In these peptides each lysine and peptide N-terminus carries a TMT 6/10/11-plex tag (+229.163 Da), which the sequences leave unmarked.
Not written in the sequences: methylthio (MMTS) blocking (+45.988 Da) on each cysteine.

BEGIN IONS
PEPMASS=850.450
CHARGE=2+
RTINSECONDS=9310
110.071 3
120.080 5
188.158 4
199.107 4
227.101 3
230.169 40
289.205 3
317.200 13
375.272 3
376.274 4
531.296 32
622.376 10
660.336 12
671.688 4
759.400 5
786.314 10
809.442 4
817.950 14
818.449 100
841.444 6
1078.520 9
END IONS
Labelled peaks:
y1	376.27
y3	622.38
b1	317.20
b3	531.30
b4	660.34
b5	759.40
b8	1078.52
a1	289.21
prec-64^2+	818.45
prec-18^2+	841.44
imm(F)	120.08
cleaved tag	230.17
Best match: SVDEVFGDVM(+15.99)K [0.99]
PTMs: oxidation on M10; Formula: C69[13C]8H124N14[15N]2O24S; Theoretical neutral mass: 1698.8904 Da; Share of listed intensity explained: 83%; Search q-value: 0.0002; Source protein: UMP-CMP kinase (Cmpk1, Q4KM73); Location: 180-190; Measured neutral mass: 1698.885 Da; Residues whose order the peaks leave open: V2-D3, F6-D8, V9-M10

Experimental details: The study covers Mus musculus and Rattus norvegicus. Protein digestion was performed with trypsin. Data were collected on Q Exactive HF.